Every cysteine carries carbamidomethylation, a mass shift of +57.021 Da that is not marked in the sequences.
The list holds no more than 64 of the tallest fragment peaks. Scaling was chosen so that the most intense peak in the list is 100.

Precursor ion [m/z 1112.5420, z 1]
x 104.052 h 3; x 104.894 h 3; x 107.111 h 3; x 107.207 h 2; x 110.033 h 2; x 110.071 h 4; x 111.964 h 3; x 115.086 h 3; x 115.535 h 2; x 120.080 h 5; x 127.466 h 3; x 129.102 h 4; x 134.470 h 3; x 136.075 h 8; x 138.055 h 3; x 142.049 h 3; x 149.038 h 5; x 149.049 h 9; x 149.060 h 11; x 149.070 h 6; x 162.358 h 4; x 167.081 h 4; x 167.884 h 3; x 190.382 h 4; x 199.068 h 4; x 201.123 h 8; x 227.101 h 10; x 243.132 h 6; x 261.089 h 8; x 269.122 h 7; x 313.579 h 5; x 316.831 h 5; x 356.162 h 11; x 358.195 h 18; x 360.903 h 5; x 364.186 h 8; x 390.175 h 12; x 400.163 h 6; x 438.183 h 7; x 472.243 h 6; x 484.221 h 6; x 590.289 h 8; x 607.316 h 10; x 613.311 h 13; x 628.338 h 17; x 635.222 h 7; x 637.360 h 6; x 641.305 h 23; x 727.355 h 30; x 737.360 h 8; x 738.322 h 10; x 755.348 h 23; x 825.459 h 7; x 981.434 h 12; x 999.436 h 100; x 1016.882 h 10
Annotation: 104.05 (Imm-M), 243.13 (y2-H2O), 356.16 (b3), 358.20 (y3), 613.31 (a5), 628.34 (y5), 641.31 (b5), 727.36 (a6), 738.32 (b6-NH3), 755.35 (b6), 981.43 (b8)
ID: [Gln->pyro-Glu]-QLMERNPEI 0.99
Modifications: cyclisation to pyroglutamate on the N-terminus | Theoretical neutral mass: 1111.5332 Da | Mass error: +1.4 ppm | Bonds covered: 5 of 8 | From protein: Ubiquilin-4 (UBQLN4, Q9NRR5)

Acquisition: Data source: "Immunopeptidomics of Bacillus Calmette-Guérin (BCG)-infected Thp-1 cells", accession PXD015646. Conditions of this sample: organism: Homo sapiens infected with Mycobacterium bovis BCG; strain: THP-1; material: macrophage-like cells (PMA-differentiated); treatment: infection with BCG-GFP; extract: HLA class I-bound peptides (W6/32 immunoprecipitation); fraction: pooled odd HPLC fractions. Protease digestion: not performed. Tandem mass spectra were obtained on Orbitrap Fusion Lumos.